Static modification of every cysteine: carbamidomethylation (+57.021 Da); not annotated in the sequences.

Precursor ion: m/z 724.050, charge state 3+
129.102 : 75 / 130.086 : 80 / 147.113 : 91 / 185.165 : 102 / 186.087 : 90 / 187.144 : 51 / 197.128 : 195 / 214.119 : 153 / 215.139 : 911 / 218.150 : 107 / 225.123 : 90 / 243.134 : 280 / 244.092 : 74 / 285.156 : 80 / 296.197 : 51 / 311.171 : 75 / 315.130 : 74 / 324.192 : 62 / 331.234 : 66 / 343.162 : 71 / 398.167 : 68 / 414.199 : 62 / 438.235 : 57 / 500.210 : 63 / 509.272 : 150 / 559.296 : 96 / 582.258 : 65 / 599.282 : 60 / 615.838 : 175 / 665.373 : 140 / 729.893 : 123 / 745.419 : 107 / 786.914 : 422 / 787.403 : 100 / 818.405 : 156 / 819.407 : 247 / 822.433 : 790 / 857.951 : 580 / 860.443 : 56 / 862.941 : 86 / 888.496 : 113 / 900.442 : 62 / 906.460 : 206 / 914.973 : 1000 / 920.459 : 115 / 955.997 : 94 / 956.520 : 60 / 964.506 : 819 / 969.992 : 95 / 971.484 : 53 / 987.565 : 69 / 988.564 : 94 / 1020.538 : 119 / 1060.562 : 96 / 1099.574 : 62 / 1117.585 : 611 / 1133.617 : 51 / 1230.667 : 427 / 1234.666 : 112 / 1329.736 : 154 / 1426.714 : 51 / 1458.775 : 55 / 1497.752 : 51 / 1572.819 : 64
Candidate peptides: {"EIVNAANEVIGSIDREELAK": 0.99}
PTMs: none | Chemical formula: C92H156N26O34 | Bonds covered: 15 of 19 | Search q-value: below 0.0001 | Species: Pisum sativum | Observed mass: 2169.128 Da | Order not fixed by the main ion series: E1-I2, S12-I13, R15-E17
Peak annotations: y17++ (914.973); a2+ (215.139); y18++ (964.506); y15++ (822.433); y10+ (1117.585); y16++ (857.951); y11+ (1230.667); y14++ (786.914); b2+ (243.134); y17-NH3++ (906.460); y11++ (615.838); y12+ (1329.736); int(VN) (214.119); b5-H2O+ (509.272); y12++ (665.373); y13++ (729.893); b17++ (920.459); y2+ (218.150); y6+ (745.419); y10++ (559.296); y9+ (1060.562); y18-NH3++ (955.997); y1+ (147.113); int(NA) (186.087); b2-H2O+ (225.123); y1-NH3+ (130.086); int(VNA) (285.156); y1-H2O+ (129.102); int(ANE) (315.130); int(NE) (244.092); int(NEV) (343.162); y3+ (331.234); y14+ (1572.819); y10-H2O+ (1099.574); b3-H2O+ (324.192); int(ANEV) (414.199); b4-H2O+ (438.235); y7+ (860.443); y13+ (1458.775)

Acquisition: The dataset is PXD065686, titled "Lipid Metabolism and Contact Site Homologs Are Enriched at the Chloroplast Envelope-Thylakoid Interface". Origin (species): Lathyrus oleraceus. Experimental condition: material: chloroplast membrane fraction; extract: sucrose gradient membrane fraction, in-gel tryptic digest. Proteolysis was carried out with trypsin. MS/MS acquired on Orbitrap Eclipse.